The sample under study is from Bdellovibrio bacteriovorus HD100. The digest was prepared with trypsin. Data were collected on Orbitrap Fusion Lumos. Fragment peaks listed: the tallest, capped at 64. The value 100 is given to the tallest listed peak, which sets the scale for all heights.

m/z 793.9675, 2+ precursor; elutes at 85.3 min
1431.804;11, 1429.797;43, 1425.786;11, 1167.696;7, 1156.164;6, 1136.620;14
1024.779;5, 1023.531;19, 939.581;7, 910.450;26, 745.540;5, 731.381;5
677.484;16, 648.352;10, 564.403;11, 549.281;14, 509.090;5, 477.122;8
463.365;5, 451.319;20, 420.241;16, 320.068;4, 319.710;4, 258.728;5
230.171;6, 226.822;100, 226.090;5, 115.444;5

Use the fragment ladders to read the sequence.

Taking the precursor at m/z 793.9675 with its charge of 2+, we get a neutral mass of 1585.920 Da.

y ions read from the C-terminal end; the starting point is water plus a proton (19.018):
y1 451.319: +432.301 = K(+304.21)
y2 564.403: +113.084 = L/I
y3 677.484: +113.081 = L/I
y5 939.581: +262.097 = a gap that could be D + F, or M + M
y7 1167.696: +228.115 = a gap that could be D + L/I, or E + V
Delta mass, final y ion to intact peptide (MH+): 419.23 = D with the terminal +304.21

Start at 1.007 (a proton) and follow the b series from the N-terminus:
b1 420.241: +419.234 = D with the terminal +304.21
b2 549.281: +129.040 = E
b3 648.352: +99.071 = V
b5 910.450: +262.098 = a gap that could be D + F, or M + M
b6 1023.531: +113.081 = L/I
b7 1136.620: +113.089 = L/I
The last b ion falls 432.30 short of MH+ minus water, which corresponds to K(+304.21)

Reading, N- to C-terminus: [+304.2071]-DEV<262.098>LLK[+304.2071] (unresolved stretches are given as masses). L is written for L/I.

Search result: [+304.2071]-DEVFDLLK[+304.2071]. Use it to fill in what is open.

262.098 Da is FD, whose residues add up to 262.095.
Peptide mass: 1585.921 Da (calculated).

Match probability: 99%
Peak assignments:
mz,ion
420.24,b1
451.32,y1
549.28,b2
564.40,y2
648.35,b3
677.48,y3
910.45,b5
939.58,y5
1023.53,b6
1136.62,b7
1167.70,y7